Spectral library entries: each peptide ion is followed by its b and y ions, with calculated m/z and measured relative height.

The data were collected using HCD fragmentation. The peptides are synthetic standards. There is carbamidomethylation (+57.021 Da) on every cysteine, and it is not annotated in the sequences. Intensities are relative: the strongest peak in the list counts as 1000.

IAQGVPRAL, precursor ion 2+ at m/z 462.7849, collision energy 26
811.478 <339> y8
740.441 <556> y7
722.431 <16> b7
612.383 <1000> y6
555.361 <101> y5
469.277 <50> b5
456.293 <859> y4
406.243 <88> y8^2
397.238 <19> b8^2
370.724 <313> y7^2
370.208 <55> b4
361.719 <567> b7^2
359.240 <50> y3
313.187 <130> b3
278.184 <10> y5^2
228.650 <97> y4^2
203.139 <9> y2
185.128 <261> b2
132.102 <9> y1

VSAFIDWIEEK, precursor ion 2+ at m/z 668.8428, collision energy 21
1237.610 <340> y10
1190.573 <34> b10
1150.578 <673> y9
1079.541 <596> y8
1061.530 <54> b9
932.488 <949> b8
932.472 <949> y7
819.404 <1000> b7
819.388 <1000> y6
704.361 <200> y5
633.324 <84> b6
619.309 <116> y10^2
575.793 <210> y9^2
540.274 <105> y8^2
518.297 <339> b5
518.282 <339> y4
466.740 <22> y7^2
405.213 <461> b4
276.155 <122> y2
258.145 <284> b3
187.108 <519> b2
147.113 <78> y1

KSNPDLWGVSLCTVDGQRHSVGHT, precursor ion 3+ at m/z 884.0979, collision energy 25
1261.596 <513> y23^2
1197.585 <310> b22^2
1169.074 <233> b21^2
1161.058 <1000> y21^2
1112.532 <171> y20^2
1076.024 <190> b19^2
1055.018 <246> y19^2
1007.494 <257> b18^2
998.476 <778> y18^2
905.437 <822> y17^2
841.420 <222> b7
827.392 <272> y15^2
596.794 <196> y11^2
542.257 <258> b5
500.246 <191> y5
489.747 <966> y9^2
413.214 <150> y4
330.177 <377> b3
314.146 <318> y3
257.124 <138> y2
120.066 <99> y1

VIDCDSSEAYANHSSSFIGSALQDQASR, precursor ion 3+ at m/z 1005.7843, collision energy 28
1690.814 <44> y16
1553.755 <116> y15
1466.723 <94> y14
1402.097 <992> y26^2
1379.691 <77> y13
1344.583 <250> y25^2
1292.659 <96> y12
1264.568 <295> y24^2
1207.054 <323> y23^2
1163.538 <184> y22^2
1145.591 <252> y11
1140.451 <21> b10
1120.022 <136> y21^2
1064.450 <20> b20^2
1055.501 <229> y20^2
1032.507 <1000> y10
1019.982 <234> y19^2
992.423 <29> b18^2
977.388 <35> b9
975.485 <232> y9
938.451 <202> y18^2
935.881 <53> b17^2
906.351 <41> b8
902.932 <91> y17^2
888.453 <211> y8
862.347 <31> b16^2
845.911 <104> y16^2
817.416 <336> y7
777.308 <15> b7
704.332 <306> y6
690.276 <56> b6
603.244 <137> b5
576.274 <232> y5
573.299 <33> y11^2
516.757 <28> y10^2
488.217 <54> b4
461.247 <296> y4
444.730 <13> y8^2
409.212 <26> y7^2
352.670 <15> y6^2
333.188 <93> y3
328.187 <333> b3
262.151 <79> y2
213.160 <562> b2
175.119 <63> y1

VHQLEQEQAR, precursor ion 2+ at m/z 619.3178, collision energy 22
1001.501 <1000> y8
873.442 <349> y7
760.358 <229> y6
735.378 <53> b6
631.316 <118> y5
607.320 <106> b5
569.784 <571> y9^2
503.257 <63> y4
501.254 <44> y8^2
478.277 <160> b4
374.215 <46> y3
365.193 <292> b3
237.135 <929> b2
175.119 <99> y1

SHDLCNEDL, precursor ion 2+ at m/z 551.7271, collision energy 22
971.352 <874> b8
878.356 <6> y7
856.325 <882> b7
727.283 <300> b6
650.245 <55> y5
613.240 <445> b5
490.214 <120> y4
486.180 <1000> b8^2
453.209 <218> b4
428.666 <403> b7^2
376.171 <72> y3
364.145 <61> b6^2
340.125 <40> b3
307.124 <15> b5^2
247.129 <997> y2
225.098 <52> b2
132.102 <548> y1

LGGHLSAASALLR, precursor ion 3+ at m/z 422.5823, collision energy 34
901.547 <178> y9
788.462 <581> y8
701.430 <186> y7
636.346 <271> b7
630.393 <425> y6
565.309 <169> b6
559.356 <914> y5
546.314 <101> b12^2
478.277 <149> b5
472.324 <743> y4
401.287 <832> y3
365.193 <510> b4
351.219 <194> y7^2
288.203 <644> y2
175.119 <1000> y1
171.113 <186> b2

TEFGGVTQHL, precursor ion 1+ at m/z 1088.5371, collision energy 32
957.442 <338> b9
858.447 <260> y8
820.384 <135> b8
711.378 <164> y7
692.325 <51> b7
654.357 <121> y6
597.336 <84> y5
591.277 <152> b6
498.267 <466> y4
492.209 <126> b5
397.219 <141> y3
378.166 <65> b3
269.161 <1000> y2
231.098 <138> b2

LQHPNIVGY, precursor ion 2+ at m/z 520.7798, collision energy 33
859.478 <165> b8
802.457 <378> b7
703.389 <928> b6
662.351 <19> y6
590.305 <458> b5
379.209 <665> b3
352.198 <55> b6^2
295.656 <106> b5^2
242.150 <41> b2
239.103 <974> y2
182.081 <1000> y1